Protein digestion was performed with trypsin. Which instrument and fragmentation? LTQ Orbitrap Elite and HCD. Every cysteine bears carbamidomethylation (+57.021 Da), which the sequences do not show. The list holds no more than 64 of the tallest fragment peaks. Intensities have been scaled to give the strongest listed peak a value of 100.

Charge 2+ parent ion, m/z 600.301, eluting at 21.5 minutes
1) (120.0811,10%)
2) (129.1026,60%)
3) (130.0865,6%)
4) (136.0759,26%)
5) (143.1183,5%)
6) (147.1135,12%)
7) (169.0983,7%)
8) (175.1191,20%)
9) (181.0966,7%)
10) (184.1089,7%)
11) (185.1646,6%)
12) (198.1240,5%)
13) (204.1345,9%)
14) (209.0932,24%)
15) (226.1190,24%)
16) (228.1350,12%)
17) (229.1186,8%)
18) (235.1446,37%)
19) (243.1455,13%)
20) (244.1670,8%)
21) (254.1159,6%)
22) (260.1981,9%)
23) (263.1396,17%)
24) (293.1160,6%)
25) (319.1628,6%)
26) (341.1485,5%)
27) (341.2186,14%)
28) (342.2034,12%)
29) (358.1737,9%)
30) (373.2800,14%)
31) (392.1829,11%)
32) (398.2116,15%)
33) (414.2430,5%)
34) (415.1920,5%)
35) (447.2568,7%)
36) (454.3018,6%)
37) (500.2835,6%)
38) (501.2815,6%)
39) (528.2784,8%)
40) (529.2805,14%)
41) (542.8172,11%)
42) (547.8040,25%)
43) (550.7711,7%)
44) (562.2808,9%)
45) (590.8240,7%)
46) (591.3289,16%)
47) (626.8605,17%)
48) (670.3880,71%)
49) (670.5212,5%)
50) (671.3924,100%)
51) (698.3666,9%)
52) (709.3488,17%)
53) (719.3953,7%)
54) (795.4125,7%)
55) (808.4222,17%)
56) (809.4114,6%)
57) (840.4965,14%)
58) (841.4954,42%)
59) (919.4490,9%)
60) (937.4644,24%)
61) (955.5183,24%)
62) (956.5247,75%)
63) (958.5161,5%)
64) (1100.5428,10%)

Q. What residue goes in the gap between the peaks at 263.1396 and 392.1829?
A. The gap comes to 129.0433. The residue that fits is glutamate (E), residue mass 129.0426.

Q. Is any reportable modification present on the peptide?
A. No modifications to list.

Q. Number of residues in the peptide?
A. Peptide length = 10 residues.

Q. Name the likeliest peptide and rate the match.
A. VYEVFDKDGK - 99%

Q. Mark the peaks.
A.
- 120.0811: imm. F
- 129.1026: y1-H2O
- 130.0865: y1-NH3
- 136.0759: imm. Y
- 147.1135: y1
- 204.1345: y2
- 235.1446: a2
- 263.1396: b2
- 319.1628: y3
- 392.1829: b3
- 447.2568: y4
- 550.7711: y9 2+
- 562.2808: y5
- 709.3488: y6
- 808.4222: y7
- 919.4490: y8-H2O
- 937.4644: y8